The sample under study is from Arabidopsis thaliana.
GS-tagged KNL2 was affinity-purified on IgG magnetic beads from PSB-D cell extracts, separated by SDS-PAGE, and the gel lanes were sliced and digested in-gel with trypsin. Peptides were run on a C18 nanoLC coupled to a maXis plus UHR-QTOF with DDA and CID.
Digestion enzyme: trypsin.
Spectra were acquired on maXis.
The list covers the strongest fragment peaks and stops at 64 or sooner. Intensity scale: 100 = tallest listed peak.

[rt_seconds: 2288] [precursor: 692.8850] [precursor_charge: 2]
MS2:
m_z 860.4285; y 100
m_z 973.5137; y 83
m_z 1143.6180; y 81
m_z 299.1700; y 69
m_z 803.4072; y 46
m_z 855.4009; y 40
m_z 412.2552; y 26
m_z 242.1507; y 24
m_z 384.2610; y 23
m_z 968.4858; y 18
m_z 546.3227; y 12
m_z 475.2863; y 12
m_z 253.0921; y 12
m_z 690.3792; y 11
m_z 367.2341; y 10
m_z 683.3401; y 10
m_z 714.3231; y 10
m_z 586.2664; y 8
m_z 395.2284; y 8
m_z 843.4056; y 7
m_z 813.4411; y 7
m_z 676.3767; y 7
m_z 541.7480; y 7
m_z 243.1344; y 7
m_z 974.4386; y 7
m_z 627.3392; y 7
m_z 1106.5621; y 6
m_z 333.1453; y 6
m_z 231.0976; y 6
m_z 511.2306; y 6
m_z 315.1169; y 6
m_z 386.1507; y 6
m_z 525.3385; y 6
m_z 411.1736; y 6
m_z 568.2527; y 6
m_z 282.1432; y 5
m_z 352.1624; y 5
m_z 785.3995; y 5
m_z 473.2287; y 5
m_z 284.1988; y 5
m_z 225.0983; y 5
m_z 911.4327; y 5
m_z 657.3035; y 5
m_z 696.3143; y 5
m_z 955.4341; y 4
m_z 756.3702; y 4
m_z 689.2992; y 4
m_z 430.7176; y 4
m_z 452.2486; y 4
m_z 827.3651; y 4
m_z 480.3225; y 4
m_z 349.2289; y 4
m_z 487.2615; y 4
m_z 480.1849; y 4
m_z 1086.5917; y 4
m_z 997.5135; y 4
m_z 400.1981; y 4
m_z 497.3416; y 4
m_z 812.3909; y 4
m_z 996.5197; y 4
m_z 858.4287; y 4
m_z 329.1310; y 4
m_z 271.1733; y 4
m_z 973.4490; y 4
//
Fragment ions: 475.2863 = y4, 546.3227 = y5, 803.4072 = y7, 860.4285 = y8, 430.7176 = y8²⁺, 973.5137 = y9, 487.2615 = y9²⁺, 1086.5917 = y10, 1143.6180 = y11, 242.1507 = b2, 299.1700 = b3, 412.2552 = b4, 525.3385 = b5, 997.5135 = b10, 785.3995 = y7-H2O, 843.4056 = y8-NH3, 627.3392 = y12-H2O²⁺, 282.1432 = b3-NH3, 395.2284 = b4-NH3, 271.1733 = a3, 384.2610 = a4, 497.3416 = a5, 284.1988 = internal GII, 386.1507 = internal GPC[Carbamidomethyl]A, 657.3035 = internal PC[Carbamidomethyl]ASLQ
Putative peptide: IQGIIGPC[Carbamidomethyl]ASLQK (prob. 0.99)
Modified residues: carbamidomethylation on C8; Error: +0.7 ppm; Backbone bonds with an ion: 8 of 12; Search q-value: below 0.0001; Measured neutral mass: 1383.755 Da; Residues whose order the peaks leave open: I1-Q2, P7-C8, L11-K13